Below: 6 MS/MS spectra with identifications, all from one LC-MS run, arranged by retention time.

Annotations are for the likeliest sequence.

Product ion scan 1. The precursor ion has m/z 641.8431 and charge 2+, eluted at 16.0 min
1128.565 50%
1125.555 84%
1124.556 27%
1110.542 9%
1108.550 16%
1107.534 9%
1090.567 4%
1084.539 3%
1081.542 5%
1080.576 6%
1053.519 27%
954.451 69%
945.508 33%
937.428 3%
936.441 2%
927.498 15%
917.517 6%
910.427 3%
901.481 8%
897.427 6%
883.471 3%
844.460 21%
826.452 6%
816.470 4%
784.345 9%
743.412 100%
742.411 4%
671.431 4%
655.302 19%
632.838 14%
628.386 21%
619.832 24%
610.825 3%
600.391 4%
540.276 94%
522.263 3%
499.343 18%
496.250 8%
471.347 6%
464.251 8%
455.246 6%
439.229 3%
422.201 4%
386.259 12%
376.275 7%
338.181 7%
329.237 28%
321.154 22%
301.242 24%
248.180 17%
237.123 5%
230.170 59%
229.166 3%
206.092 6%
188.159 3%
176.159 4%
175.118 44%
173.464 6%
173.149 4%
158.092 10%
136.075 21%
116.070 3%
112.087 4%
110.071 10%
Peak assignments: 112.087 imm(R-NH3), 136.075 imm(Y), 158.092 y1-NH3, 175.118 y1, 230.170 whole tag, 301.242 a1, 321.154 y2-NH3, 329.237 b1, 338.181 y2, 386.259 b2, 422.201 y3-NH3, 439.229 y3, 471.347 a3, 499.343 b3, 522.263 y4-H2O, 540.276 y4, 600.391 a4, 628.386 b4, 632.838 precursor-H2O++, 655.302 y5, 743.412 b5, 784.345 y6, 816.470 a6, 826.452 b6-H2O, 844.460 b6, 897.427 y7, 917.517 a7, 927.498 b7-H2O, 936.441 y8-H2O, 937.428 y8-NH3, 945.508 b7, 954.451 y8, 1090.567 b8-H2O
Possible peptides:
* (tmt)-VGIEDTTYR | very strong, 99%
Molecular formula: C53[13C]4H92N13[15N]O19
Theoretical neutral mass: 1281.6768 Da
Precursor mass error: -4.0 ppm
Matched intensity: 65%
Precursor neutral mass: 1281.672 Da

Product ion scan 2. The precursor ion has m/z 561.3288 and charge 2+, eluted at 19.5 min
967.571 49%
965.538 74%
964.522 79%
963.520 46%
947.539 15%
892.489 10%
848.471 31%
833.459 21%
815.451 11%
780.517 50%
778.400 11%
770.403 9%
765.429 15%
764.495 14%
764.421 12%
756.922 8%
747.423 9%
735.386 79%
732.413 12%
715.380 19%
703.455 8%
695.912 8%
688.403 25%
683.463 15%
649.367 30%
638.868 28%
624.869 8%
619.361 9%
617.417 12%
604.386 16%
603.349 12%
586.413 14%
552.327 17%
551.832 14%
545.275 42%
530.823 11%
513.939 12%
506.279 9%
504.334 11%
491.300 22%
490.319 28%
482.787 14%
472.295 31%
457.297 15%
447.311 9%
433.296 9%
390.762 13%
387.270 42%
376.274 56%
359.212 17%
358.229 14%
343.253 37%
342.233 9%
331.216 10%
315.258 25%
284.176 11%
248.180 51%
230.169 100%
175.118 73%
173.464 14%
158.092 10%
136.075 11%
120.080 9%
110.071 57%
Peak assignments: 136.075 imm(Y), 158.092 y1-NH3, 175.118 y1, 230.169 whole tag, 358.229 b1, 387.270 y3, 457.297 b2, 552.327 precursor-H2O++, 735.386 b4, 848.471 b5, 947.539 b6
Possible peptides:
* (tmt)-QVYDLVR | strong, 95%
Molecular formula: C48[13C]4H85N12[15N]O14
Theoretical neutral mass: 1120.6443 Da
Precursor mass error: -1.2 ppm
Matched intensity: 26%
Precursor neutral mass: 1120.643 Da

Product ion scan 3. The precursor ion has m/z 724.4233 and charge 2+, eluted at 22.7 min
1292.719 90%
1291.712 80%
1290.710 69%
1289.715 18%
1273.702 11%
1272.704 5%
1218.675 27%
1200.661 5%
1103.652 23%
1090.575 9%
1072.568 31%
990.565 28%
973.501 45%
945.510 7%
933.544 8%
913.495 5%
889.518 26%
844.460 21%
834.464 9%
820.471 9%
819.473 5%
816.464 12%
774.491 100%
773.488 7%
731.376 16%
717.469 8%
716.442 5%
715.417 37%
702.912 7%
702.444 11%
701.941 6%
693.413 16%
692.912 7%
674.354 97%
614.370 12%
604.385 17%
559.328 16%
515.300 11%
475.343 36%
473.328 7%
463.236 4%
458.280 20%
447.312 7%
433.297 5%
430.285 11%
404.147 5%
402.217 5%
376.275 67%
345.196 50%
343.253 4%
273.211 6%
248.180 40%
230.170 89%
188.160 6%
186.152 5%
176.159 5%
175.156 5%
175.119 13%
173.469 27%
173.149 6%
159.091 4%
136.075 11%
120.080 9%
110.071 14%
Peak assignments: 230.170 whole tag, 345.196 b1, 376.275 y1, 430.285 a2, 458.280 b2, 475.343 y2, 559.328 b3, 604.385 y3, 674.354 b4, 715.417 precursor-H2O++, 717.469 y4, 731.376 b5, 774.491 y5, 816.464 a6, 844.460 b6, 889.518 y6, 945.510 a7, 973.501 b7, 990.565 y7, 1072.568 b8, 1103.652 y8
Possible peptides:
* (tmt)-DLTDGLEVK(tmt) | very strong, 99%
Molecular formula: C58[13C]8H112N12[15N]2O21
Theoretical neutral mass: 1446.8336 Da
Precursor mass error: -1.0 ppm
Matched intensity: 55%
Precursor neutral mass: 1446.832 Da

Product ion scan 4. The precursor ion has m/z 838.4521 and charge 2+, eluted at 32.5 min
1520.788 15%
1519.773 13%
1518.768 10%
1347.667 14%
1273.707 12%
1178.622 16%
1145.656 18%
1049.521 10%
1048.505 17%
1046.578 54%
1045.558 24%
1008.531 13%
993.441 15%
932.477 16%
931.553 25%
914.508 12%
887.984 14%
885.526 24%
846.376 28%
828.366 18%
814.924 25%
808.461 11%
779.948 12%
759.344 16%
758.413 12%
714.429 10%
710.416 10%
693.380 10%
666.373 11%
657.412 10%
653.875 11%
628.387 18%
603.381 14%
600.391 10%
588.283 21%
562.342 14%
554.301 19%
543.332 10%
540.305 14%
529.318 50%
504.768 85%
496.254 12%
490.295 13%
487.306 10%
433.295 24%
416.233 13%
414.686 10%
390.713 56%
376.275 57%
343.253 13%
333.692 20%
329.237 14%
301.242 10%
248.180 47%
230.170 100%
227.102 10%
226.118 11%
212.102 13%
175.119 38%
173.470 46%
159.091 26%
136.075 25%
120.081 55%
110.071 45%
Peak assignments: 120.081 imm(F), 159.091 imm(W), 175.119 y1, 230.170 whole tag, 301.242 a1, 329.237 b1, 529.318 b3, 600.391 a4, 628.387 b4, 1347.667 y11
Possible peptides:
* (tmt)-VAEVPSFQWLDR | strong, 90%
Molecular formula: C75[13C]4H119N18[15N]O21
Theoretical neutral mass: 1674.8932 Da
Precursor mass error: -2.1 ppm
Matched intensity: 23%
Precursor neutral mass: 1674.890 Da

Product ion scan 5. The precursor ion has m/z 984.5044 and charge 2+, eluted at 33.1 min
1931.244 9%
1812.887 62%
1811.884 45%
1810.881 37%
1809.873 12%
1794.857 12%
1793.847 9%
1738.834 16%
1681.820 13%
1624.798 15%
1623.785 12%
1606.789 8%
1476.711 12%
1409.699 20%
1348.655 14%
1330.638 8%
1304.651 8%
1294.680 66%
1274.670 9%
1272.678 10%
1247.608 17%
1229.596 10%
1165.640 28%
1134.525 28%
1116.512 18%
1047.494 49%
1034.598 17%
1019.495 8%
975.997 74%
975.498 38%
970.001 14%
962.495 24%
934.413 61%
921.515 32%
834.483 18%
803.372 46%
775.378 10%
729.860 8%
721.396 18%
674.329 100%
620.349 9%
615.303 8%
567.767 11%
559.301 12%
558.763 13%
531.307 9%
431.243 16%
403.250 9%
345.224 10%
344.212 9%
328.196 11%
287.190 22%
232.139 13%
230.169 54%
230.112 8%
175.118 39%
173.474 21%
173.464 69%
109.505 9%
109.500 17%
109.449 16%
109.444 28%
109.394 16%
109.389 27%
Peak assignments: 175.118 y1, 230.112 TQ internal, 230.169 whole tag, 232.139 y2, 287.190 b1, 328.196 y3-NH3, 344.212 b2, 345.224 y3, 403.250 a3, 431.243 b3, 531.307 a4, 559.301 b4, 620.349 y5, 674.329 b5, 721.396 y6, 775.378 a6, 803.372 b6, 834.483 y7, 921.515 y8, 934.413 b7, 975.498 precursor-H2O++, 975.997 precursor-NH3++, 1019.495 a8, 1034.598 y9, 1047.494 b8, 1116.512 b9-H2O, 1134.525 b9, 1165.640 y10, 1229.596 b10-H2O, 1247.608 b10, 1294.680 y11, 1330.638 b11-H2O, 1348.655 b11, 1409.699 y12, 1476.711 b12, 1623.785 b13, 1624.798 y14, 1681.820 y15
Possible peptides:
* (tmt)-GGSQDEMLSLTQFLGR | very strong, 99%
Molecular formula: C81[13C]4H139N22[15N]O28S
Theoretical neutral mass: 1966.9985 Da
Precursor mass error: -2.2 ppm
Matched intensity: 65%
Precursor neutral mass: 1966.994 Da

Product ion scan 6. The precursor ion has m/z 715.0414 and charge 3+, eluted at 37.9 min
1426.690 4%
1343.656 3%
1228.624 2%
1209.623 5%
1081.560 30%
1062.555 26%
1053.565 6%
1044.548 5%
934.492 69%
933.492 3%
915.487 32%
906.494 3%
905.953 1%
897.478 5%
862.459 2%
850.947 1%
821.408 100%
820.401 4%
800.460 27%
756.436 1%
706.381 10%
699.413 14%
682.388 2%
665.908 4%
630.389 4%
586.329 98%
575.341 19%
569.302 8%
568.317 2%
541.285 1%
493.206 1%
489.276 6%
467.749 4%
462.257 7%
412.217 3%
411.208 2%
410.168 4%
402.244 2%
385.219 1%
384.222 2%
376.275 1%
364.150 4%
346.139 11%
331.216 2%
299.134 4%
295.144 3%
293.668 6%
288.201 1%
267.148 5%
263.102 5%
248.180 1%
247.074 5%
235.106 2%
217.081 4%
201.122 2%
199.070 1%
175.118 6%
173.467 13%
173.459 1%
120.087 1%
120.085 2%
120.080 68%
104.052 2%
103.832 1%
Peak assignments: 104.052 imm(M), 120.080 imm(F), 175.118 y1, 199.070 DT-H2O internal, 217.081 DT internal, 235.106 FD-CO internal, 247.074 MD internal, 263.102 FD internal, 267.148 FF-CO internal, 288.201 y2, 293.668 y5++, 295.144 FF internal, 299.134 PSN internal, 331.216 b1, 346.139 FDT-H2O internal, 364.150 FDT internal, 385.219 y3-NH3, 402.244 y3, 410.168 FFD internal, 412.217 LPSN internal, 462.257 b2, 489.276 y4, 568.317 y5-H2O, 569.302 y5-NH3, 575.341 b3, 586.329 y5, 682.388 y6-NH3, 699.413 y6, 706.381 b4, 800.460 y7, 821.408 b5, 897.478 y8-H2O, 906.494 a6, 915.487 y8, 934.492 b6, 1044.548 y9-H2O, 1053.565 a7, 1062.555 y9, 1081.560 b7, 1209.623 y10, 1228.624 b8, 1343.656 b9, 1426.690 b10-H2O
Possible peptides:
* (tmt)-TMLMDLFFDTLPSNIR | very strong, 99%
Molecular formula: C94[13C]4H156N21[15N]O27S2
Theoretical neutral mass: 2142.1056 Da
Precursor mass error: -1.5 ppm
Matched intensity: 92%
Precursor neutral mass: 2142.102 Da

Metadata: The sample originates from Thermochaetoides thermophila. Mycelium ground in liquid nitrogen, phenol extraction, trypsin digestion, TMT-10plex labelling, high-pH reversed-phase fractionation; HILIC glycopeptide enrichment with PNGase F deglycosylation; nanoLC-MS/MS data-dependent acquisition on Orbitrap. Experimental condition: strain: CGMCC 3.17990; material: mycelium; medium: CCM medium; time: 3 days growth; temperature: 30, 50 and 55 °C mixed in one TMT set; fraction: 9. The protease here was trypsin. Instrument and fragmentation method: Q Exactive Plus, HCD.